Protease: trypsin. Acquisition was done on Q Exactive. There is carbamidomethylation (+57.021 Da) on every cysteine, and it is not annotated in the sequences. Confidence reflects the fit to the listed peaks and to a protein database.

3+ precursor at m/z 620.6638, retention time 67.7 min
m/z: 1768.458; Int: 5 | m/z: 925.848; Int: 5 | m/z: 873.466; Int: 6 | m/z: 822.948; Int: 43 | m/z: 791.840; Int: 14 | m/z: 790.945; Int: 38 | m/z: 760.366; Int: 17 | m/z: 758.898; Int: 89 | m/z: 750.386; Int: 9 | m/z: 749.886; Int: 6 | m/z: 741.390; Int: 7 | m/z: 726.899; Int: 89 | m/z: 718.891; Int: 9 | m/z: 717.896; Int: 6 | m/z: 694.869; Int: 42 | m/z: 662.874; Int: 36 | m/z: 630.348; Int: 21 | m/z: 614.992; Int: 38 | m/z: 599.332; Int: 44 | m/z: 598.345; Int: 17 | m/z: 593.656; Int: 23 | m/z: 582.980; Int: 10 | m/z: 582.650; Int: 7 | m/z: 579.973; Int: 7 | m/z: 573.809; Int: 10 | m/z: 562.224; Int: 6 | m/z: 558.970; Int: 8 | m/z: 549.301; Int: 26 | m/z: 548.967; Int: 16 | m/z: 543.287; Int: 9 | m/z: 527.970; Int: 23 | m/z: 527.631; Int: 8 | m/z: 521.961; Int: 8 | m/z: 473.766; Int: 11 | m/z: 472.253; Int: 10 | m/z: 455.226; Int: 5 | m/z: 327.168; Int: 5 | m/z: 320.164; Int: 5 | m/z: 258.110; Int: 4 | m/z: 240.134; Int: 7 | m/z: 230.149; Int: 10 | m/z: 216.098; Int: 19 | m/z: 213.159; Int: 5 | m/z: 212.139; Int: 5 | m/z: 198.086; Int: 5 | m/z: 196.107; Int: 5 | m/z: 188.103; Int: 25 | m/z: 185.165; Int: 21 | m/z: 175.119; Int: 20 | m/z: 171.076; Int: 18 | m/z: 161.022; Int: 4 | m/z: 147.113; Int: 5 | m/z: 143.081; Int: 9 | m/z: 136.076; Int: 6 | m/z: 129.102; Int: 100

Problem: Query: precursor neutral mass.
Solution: 1858.970 Da [(m/z − 1.00728) × 3].

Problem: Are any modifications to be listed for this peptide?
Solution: Yes. The peptide carries the following: oxidation on M12.

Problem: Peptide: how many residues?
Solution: Residues: 15.

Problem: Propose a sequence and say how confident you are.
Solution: NTKQEIAEINRM[Oxidation]IQR (confident)

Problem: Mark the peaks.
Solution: {"726.899": "y12-64(2+)", "758.898": "y12(2+)", "599.332": "prec-64(3+)", "822.948": "y13(2+)", "694.869": "y11(2+)", "790.945": "y13-64(2+)", "614.992": "prec-17(3+)", "662.874": "y11-64(2+)", "549.301": "y13(3+) M+1", "188.103": "a2", "630.348": "y10(2+)", "175.119": "y1", "216.098": "b2", "598.345": "y10-64(2+)", "548.967": "y13(3+)", "473.766": "y7(2+)", "573.809": "y9(2+)", "582.980": "y14(3+) M+1", "472.253": "b4", "750.386": "y12-17(2+)", "582.650": "y14(3+)", "873.466": "y14(2+)", "749.886": "y12-18(2+)", "455.226": "b4-17", "198.086": "b2-18", "327.168": "b3-17"}